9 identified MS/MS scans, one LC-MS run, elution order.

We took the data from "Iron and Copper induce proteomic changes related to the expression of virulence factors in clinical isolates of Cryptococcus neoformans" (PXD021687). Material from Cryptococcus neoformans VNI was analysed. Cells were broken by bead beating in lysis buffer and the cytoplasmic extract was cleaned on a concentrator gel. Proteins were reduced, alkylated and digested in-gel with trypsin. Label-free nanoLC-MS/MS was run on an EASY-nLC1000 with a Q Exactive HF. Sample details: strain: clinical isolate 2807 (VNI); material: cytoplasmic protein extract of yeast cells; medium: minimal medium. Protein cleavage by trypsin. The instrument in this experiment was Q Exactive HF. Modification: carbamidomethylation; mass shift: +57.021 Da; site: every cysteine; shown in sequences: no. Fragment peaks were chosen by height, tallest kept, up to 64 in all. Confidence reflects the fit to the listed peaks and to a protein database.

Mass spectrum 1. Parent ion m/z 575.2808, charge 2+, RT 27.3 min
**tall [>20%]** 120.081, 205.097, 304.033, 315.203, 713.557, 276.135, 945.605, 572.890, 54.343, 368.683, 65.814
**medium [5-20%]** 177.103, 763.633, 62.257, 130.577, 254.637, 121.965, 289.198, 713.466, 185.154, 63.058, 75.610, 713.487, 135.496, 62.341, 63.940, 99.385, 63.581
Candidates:
#1 FGAGDAQTSPAK	90%
Identified fragments: 120.081 -> immonium F; 177.103 -> a(2); 205.097 -> b(2); 276.135 -> b(3); 315.203 -> y(3)

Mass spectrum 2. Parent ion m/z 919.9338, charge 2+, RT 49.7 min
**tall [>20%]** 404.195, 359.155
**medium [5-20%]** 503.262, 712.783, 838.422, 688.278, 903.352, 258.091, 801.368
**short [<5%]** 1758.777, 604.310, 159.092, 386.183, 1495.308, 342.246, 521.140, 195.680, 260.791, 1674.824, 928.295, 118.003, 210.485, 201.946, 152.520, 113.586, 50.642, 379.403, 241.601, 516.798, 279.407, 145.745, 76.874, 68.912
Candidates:
#1 GYWGSHIAEPHTVPCK	90%
Identified fragments: 159.092 -> immonium W; 258.091 -> internal PC; 386.183 -> y(3)-H2O; 404.195 -> y(3); 503.262 -> y(4); 604.310 -> y(5); 688.278 -> b(6); 801.368 -> b(7); 838.422 -> y(7)

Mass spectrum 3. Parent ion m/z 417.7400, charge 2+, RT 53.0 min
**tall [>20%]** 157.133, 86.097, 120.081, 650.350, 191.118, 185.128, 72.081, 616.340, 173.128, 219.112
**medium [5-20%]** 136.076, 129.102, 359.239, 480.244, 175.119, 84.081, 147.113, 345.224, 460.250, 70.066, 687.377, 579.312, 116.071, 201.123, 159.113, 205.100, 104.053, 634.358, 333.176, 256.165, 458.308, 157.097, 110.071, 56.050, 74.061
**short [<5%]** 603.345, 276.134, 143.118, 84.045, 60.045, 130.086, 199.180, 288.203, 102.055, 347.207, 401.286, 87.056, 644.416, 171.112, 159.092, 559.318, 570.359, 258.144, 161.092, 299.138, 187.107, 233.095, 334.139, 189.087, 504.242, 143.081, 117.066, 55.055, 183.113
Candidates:
#1 AIAVFGEK	99%
Identified fragments: 72.081 -> immonium V; 84.045 -> immonium E-H2O; 84.081 -> immonium K-NH3; 86.097 -> immonium L/I; 102.055 -> immonium E; 120.081 -> immonium F; 129.102 -> y(1)-H2O; 130.086 -> y(1)-NH3; 143.118 -> internal AV-CO; 147.113 -> y(1); 157.133 -> a(2); 171.112 -> internal AV; 185.128 -> b(2); 256.165 -> b(3); 258.144 -> y(2)-H2O; 333.176 -> y(3); 334.139 -> internal FGE; 480.244 -> y(4); 559.318 -> b(6); 579.312 -> y(5); 650.350 -> y(6)
Probably co-isolated: FAGVDGIR, charge 2, m/z 417.73; its peaks: 175.119 -> y(1); 219.112 -> b(2); 276.134 -> b(3); 288.203 -> y(2); 345.224 -> y(3); 460.250 -> y(4); 616.340 -> y(6); 687.377 -> y(7)

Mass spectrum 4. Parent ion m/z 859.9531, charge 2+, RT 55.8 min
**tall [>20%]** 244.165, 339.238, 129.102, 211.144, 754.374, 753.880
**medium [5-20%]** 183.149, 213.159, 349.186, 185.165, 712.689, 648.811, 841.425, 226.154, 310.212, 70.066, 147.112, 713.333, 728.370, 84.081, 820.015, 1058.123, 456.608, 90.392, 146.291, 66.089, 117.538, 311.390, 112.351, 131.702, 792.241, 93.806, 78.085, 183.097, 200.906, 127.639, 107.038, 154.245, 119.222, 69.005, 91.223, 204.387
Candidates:
#1 LVPIKPESSYVM(ox)DPK	90%
Identified fragments: 70.066 -> immonium P; 84.081 -> immonium K-NH3; 129.102 -> y(1)-H2O; 147.112 -> y(1); 185.165 -> a(2); 213.159 -> b(2); 226.154 -> y(2)-H2O; 244.165 -> y(2); 310.212 -> b(3); 339.238 -> internal PIK; 648.811 -> y(11)(2+); 753.880 -> y(13)(2+)

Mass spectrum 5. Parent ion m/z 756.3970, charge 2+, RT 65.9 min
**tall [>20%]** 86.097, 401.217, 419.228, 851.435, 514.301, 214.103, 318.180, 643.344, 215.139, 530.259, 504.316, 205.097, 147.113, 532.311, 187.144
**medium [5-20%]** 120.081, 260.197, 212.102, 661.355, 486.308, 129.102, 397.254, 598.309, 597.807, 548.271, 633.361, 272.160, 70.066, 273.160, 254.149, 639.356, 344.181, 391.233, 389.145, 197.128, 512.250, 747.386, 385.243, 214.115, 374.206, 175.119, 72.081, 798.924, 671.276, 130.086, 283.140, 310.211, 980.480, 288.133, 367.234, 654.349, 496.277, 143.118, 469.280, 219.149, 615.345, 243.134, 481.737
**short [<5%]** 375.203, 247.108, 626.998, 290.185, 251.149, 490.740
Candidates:
#1 FGLTIEPDNQHLK	99%
Identified fragments: 70.066 -> immonium P; 86.097 -> immonium L/I; 120.081 -> immonium F; 129.102 -> y(1)-H2O; 130.086 -> y(1)-NH3; 147.113 -> y(1); 187.144 -> internal LT-CO; 197.128 -> internal LT-H2O; 205.097 -> b(2); 215.139 -> internal LT; 243.134 -> internal IE; 251.149 -> internal HL; 254.149 -> internal GLT-H2O; 260.197 -> y(2); 272.160 -> internal GLT; 290.185 -> a(3); 318.180 -> b(3); 344.181 -> internal TIE; 385.243 -> internal GLTI; 391.233 -> a(4); 397.254 -> y(3); 401.217 -> b(4)-H2O; 419.228 -> b(4); 481.737 -> y(8)-H2O(2+); 490.740 -> y(8)(2+); 504.316 -> a(5); 514.301 -> b(5)-H2O; 532.311 -> b(5); 597.807 -> y(10)(2+); 598.309 -> y(10)(2+) 13C; 633.361 -> a(6); 639.356 -> y(5); 643.344 -> b(6)-H2O; 654.349 -> y(11)(2+); 661.355 -> b(6); 747.386 -> parent-H2O(2+); 851.435 -> y(7); 980.480 -> y(8)

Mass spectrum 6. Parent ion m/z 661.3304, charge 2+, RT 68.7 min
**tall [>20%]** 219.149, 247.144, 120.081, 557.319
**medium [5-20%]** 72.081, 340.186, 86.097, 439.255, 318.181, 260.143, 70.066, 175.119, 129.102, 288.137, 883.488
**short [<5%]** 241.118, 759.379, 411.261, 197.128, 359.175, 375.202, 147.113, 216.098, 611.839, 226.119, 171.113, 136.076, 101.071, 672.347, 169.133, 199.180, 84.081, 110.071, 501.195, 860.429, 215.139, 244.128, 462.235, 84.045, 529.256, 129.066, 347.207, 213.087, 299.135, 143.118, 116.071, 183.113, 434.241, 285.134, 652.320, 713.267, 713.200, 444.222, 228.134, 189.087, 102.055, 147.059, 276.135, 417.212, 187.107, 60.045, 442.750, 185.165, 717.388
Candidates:
#1 FVAGSTSDPWVR	99%
Identified fragments: 60.045 -> immonium S; 70.066 -> immonium P; 72.081 -> immonium V; 101.071 -> internal AG-CO; 120.081 -> immonium F; 129.066 -> internal AG; 143.118 -> internal VA-CO; 171.113 -> internal VA; 175.119 -> y(1); 189.087 -> internal ST; 213.087 -> internal DP; 216.098 -> internal AGS; 219.149 -> a(2); 228.134 -> internal VAG; 247.144 -> b(2); 318.181 -> b(3); 347.207 -> a(4); 375.202 -> b(4); 434.241 -> a(5); 444.222 -> b(5)-H2O; 462.235 -> b(5); 529.256 -> y(10)-H2O(2+); 557.319 -> y(4); 652.320 -> parent-H2O(2+); 672.347 -> y(5); 759.379 -> y(6); 860.429 -> y(7)

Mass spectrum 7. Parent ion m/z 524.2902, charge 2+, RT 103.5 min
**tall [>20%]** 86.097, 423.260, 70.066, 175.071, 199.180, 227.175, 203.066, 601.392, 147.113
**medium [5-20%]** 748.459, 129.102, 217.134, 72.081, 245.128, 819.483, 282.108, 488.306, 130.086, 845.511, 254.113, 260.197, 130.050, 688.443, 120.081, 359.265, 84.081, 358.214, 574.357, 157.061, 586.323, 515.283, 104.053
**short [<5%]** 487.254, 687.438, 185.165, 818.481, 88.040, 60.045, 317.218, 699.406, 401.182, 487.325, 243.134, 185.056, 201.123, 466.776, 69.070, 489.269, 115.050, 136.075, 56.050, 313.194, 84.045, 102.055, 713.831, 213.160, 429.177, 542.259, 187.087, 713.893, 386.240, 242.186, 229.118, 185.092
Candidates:
#1 DSPFLEVLK	99%
Identified fragments: 60.045 -> immonium S; 70.066 -> immonium P; 72.081 -> immonium V; 84.045 -> immonium E-H2O; 84.081 -> immonium K-NH3; 86.097 -> immonium L/I; 88.040 -> a(1); 102.055 -> immonium E; 120.081 -> immonium F; 129.102 -> y(1)-H2O; 130.086 -> y(1)-NH3; 147.113 -> y(1); 175.071 -> a(2); 185.056 -> b(2)-H2O; 185.092 -> internal SP; 185.165 -> internal VL-CO; 201.123 -> internal EV-CO; 203.066 -> b(2); 213.160 -> internal VL; 217.134 -> internal PF-CO; 229.118 -> internal EV; 242.186 -> y(2)-H2O; 243.134 -> internal LE; 245.128 -> internal PF; 260.197 -> y(2); 282.108 -> b(3)-H2O; 359.265 -> y(3); 423.260 -> y(7)(2+); 429.177 -> b(4)-H2O; 466.776 -> y(8)(2+); 487.254 -> internal PFLE; 488.306 -> y(4); 489.269 -> internal FLEV; 515.283 -> parent-H2O(2+); 542.259 -> b(5)-H2O; 586.323 -> internal PFLEV; 601.392 -> y(5); 699.406 -> internal PFLEVL; 748.459 -> y(6); 845.511 -> y(7)
Probably co-isolated: ILMLSGIGIK, charge 2, m/z 522.83; its peaks: 227.175 -> b(2); 317.218 -> y(3); 358.214 -> b(3); 487.325 -> y(5); 574.357 -> y(6); 687.438 -> y(7); 818.481 -> y(8)

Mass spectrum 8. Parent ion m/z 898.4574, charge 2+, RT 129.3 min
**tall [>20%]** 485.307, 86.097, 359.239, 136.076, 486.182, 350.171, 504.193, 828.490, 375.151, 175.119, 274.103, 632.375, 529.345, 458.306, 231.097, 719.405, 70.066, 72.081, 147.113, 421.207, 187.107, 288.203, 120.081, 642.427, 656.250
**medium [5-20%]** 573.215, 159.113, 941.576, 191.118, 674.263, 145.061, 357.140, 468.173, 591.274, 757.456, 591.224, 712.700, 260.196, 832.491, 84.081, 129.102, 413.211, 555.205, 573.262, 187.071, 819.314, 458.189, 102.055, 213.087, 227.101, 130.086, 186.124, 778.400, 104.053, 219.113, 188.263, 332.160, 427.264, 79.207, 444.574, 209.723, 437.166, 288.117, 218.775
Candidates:
#1 SGETESTYIADLAVALR	99%
Identified fragments: 72.081 -> immonium V; 86.097 -> immonium L/I; 102.055 -> immonium E; 136.076 -> immonium Y; 145.061 -> b(2); 175.119 -> y(1); 187.071 -> internal GE; 213.087 -> internal ET-H2O; 231.097 -> internal ET; 274.103 -> b(3); 288.117 -> internal GET; 288.203 -> y(2); 357.140 -> b(4)-H2O; 359.239 -> y(3); 375.151 -> b(4); 458.306 -> y(4); 486.182 -> b(5)-H2O; 504.193 -> b(5); 529.345 -> y(5); 573.215 -> b(6)-H2O; 591.224 -> b(6); 642.427 -> y(6); 674.263 -> b(7)-H2O; 757.456 -> y(7); 828.490 -> y(8); 941.576 -> y(9)
Probably co-isolated: SVYASTLEILSFPQIK, charge 2, m/z 898.50; its peaks: 147.113 -> y(1); 187.107 -> b(2); 260.196 -> y(2); 350.171 -> b(3); 421.207 -> b(4); 485.307 -> y(4); 632.375 -> y(5); 719.405 -> y(6); 832.491 -> y(7)

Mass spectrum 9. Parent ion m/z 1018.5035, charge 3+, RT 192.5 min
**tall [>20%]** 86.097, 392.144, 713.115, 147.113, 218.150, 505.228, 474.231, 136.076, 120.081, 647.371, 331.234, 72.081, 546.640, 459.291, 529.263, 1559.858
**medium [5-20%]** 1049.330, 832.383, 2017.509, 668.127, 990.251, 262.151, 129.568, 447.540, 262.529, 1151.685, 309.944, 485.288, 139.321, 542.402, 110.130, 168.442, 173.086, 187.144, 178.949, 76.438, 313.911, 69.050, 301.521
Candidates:
#1 (ac)-SFDLQQALAQLQAAYDASSEQVSTQLAK	90%
Identified fragments: 72.081 -> immonium V; 86.097 -> immonium L/I; 120.081 -> immonium F; 136.076 -> immonium Y; 147.113 -> y(1); 218.150 -> y(2); 331.234 -> y(3); 392.144 -> b(3); 459.291 -> y(4); 505.228 -> b(4); 647.371 -> y(6); 832.383 -> b(7)